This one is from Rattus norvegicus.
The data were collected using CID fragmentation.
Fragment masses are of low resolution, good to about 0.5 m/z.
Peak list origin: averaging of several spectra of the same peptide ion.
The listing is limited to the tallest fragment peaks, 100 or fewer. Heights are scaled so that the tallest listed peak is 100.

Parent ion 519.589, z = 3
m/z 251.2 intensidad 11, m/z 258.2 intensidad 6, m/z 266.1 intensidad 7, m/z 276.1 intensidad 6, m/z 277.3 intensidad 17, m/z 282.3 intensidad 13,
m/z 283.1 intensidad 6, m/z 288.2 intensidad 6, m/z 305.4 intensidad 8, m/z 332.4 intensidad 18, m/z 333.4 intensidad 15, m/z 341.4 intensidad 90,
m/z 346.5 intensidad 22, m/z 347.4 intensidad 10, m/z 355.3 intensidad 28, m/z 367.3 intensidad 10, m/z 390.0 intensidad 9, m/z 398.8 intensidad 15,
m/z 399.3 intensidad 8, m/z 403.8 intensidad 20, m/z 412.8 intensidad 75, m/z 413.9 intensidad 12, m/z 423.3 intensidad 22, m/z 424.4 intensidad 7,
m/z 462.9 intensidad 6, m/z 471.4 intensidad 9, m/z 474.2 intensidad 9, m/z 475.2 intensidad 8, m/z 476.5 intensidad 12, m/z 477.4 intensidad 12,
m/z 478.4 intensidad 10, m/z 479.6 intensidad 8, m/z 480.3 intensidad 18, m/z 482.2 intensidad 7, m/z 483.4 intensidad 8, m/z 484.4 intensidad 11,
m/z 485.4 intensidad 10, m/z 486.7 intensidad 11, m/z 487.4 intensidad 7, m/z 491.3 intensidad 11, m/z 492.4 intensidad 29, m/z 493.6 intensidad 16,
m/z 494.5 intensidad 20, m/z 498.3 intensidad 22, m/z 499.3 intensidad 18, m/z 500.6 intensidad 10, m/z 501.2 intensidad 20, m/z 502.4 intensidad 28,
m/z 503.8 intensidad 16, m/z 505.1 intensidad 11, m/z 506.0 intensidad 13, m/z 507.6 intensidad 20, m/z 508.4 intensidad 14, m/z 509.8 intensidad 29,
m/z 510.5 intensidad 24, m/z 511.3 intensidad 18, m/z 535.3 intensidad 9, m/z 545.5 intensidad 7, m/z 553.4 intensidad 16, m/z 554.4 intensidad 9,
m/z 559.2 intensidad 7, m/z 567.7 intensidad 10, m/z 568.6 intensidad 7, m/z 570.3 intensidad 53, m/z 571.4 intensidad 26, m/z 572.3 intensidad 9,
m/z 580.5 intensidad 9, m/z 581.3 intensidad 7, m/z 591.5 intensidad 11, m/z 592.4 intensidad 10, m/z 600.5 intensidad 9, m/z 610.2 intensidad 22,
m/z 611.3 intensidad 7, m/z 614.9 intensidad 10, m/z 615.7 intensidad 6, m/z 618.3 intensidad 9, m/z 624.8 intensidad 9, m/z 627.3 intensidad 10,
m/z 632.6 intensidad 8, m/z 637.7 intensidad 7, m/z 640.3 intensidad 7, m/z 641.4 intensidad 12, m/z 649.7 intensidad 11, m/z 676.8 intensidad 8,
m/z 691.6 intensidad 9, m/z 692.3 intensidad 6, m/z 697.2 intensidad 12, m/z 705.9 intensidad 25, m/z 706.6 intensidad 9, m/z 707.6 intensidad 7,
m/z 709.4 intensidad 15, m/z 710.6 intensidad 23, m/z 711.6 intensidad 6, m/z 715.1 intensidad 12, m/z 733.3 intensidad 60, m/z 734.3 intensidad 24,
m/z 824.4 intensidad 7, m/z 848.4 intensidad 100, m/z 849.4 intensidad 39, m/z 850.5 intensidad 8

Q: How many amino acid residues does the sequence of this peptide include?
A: 12 residues.

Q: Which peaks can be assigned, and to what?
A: 258.2: y2-H2O; 266.1: b2; 276.1: y2; 355.3: b6++; 367.3: b3 or y5++; 412.8: b7++; 423.3: y3; 424.4: y3 isotope; 474.2: y7++ or y11+++; 570.3: y4; 571.4: y4 isotope; 610.2: b5; 611.3: b5 isotope; 641.4: b10++; 705.9: b11++; 709.4: b6; 710.6: y11++; 733.3: y5; 734.3: y5 isotope; 824.4: b7; 848.4: y6; 849.4: y6 isotope

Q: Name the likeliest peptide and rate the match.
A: HKTWGVDYFFEK (0.99)

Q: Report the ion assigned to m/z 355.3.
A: At m/z 355.3: b6++, corresponding to the first 6 residues (HKTWGV), charge 2+.